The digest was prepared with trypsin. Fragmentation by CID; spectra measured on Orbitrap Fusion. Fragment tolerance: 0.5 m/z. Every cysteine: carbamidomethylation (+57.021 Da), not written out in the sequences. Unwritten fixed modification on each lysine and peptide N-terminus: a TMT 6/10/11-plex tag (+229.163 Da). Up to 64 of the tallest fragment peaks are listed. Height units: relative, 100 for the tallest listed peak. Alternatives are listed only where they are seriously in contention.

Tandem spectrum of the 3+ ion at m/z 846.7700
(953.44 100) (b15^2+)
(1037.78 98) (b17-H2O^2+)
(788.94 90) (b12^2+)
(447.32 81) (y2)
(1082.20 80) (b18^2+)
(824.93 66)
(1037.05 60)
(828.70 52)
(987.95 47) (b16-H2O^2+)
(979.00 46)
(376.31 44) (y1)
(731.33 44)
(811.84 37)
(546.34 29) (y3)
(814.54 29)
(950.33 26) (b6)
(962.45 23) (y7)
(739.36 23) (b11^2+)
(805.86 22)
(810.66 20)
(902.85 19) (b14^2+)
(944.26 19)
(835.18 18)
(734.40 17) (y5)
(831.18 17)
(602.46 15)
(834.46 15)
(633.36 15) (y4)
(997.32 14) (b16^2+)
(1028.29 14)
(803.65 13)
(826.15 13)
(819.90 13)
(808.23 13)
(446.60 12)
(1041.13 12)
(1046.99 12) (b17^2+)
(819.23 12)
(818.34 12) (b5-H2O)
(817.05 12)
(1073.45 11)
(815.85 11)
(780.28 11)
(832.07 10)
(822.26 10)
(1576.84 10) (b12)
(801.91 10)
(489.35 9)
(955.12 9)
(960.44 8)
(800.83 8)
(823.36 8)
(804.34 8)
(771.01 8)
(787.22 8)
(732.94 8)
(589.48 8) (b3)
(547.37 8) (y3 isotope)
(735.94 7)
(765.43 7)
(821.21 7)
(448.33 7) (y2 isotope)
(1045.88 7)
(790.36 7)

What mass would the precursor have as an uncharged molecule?
First m/z − 1.00728, then × 3: 2537.288 Da.

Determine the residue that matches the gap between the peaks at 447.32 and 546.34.
The gap is 99.02, which matches valine (V), residue mass 99.07.

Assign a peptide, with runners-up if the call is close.
IMDSCNPTSNQVLDTSVAK
Probability: 99%

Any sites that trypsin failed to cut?
No missed cleavages.

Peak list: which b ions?
b3, b6, b11, b12, b14, b15, b16, b17 and b18.

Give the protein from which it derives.
Retroelement silencing factor 1 (RESF1, Q9HCM1), residues 372 to 390.